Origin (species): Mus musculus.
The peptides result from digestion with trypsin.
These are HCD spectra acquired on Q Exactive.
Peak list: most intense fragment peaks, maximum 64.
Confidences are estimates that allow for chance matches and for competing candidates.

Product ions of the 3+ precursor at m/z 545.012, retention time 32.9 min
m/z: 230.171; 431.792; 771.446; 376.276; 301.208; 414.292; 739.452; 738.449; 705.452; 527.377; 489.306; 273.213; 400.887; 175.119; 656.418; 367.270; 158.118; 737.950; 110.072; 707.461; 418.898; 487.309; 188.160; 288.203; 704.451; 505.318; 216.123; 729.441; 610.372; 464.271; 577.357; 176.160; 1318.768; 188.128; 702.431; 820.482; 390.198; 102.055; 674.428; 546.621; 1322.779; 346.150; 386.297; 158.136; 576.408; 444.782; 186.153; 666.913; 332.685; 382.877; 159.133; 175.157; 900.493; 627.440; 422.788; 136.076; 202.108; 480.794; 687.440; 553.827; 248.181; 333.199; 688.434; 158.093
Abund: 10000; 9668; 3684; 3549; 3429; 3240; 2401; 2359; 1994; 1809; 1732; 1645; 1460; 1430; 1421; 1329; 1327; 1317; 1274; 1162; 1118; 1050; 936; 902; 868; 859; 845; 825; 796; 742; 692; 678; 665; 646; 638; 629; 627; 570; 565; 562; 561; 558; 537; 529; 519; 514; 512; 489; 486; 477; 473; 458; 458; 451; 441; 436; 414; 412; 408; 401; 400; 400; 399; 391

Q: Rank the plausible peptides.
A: [+229.1629]-ALLEN[+0.9840]EK[+229.1629]K[+229.1629]
How sure: 0.99
Also possible: none in contention

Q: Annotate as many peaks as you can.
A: 102.055 [immonium E]; 230.171 [tag ion]; 273.213 [a(1)]; 301.208 [b(1)]; 367.270 [y(2)^2]; 376.276 [y(1)]; 386.297 [a(2)]; 414.292 [b(2)]; 422.788 [y(3)-H2O^2]; 431.792 [y(3)^2]; 480.794 [y(4)-NH3^2]; 487.309 [int(EK[+229.1629])]; 489.306 [y(4)^2]; 527.377 [b(3)]; 553.827 [y(5)^2]; 610.372 [y(6)^2]; 656.418 [b(4)]; 666.913 [y(7)^2]; 771.446 [b(5)]; 900.493 [b(6)]

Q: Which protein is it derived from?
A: Moesin (Msn, P26041), residues 321 to 328.